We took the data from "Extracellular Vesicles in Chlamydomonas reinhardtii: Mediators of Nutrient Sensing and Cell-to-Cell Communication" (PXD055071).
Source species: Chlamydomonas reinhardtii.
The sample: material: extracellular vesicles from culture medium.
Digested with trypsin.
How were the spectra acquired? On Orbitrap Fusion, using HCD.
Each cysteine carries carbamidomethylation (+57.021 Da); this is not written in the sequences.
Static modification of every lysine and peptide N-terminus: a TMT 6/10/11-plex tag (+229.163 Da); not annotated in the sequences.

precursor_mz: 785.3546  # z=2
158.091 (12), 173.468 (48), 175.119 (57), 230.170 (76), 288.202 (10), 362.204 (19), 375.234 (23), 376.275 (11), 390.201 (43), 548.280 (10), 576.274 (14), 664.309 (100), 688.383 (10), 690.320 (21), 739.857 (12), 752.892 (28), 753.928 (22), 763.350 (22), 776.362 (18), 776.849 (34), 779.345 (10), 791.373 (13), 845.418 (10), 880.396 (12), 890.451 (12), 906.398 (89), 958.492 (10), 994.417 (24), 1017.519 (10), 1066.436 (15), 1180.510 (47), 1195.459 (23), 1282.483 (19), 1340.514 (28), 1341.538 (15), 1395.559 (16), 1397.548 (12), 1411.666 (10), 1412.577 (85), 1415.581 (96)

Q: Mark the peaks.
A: y1-NH3 = 158.091; y1 = 175.119; cleaved tag = 230.170; y2 = 288.202; a1 = 362.204; y3 = 375.234; b1 = 390.201; a2 = 548.280; b2 = 576.274; y5 = 664.309; b3 = 690.320; precursor-H2O++ = 776.362; precursor-NH3++ = 776.849; y6 = 779.345; b4 = 791.373; y7 = 880.396; b5 = 906.398; y8 = 994.417; b6 = 1066.436; y9 = 1180.510; b7 = 1195.459; b8 = 1282.483

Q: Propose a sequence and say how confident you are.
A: CWNTDCESLR (prob. 0.99)

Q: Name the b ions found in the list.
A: b1, b2, b3, b4, b5, b6, b7 and b8.

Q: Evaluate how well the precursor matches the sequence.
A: Taking 785.3530 as the calculated m/z, the error equals +2.0 ppm.

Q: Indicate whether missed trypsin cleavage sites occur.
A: None were missed.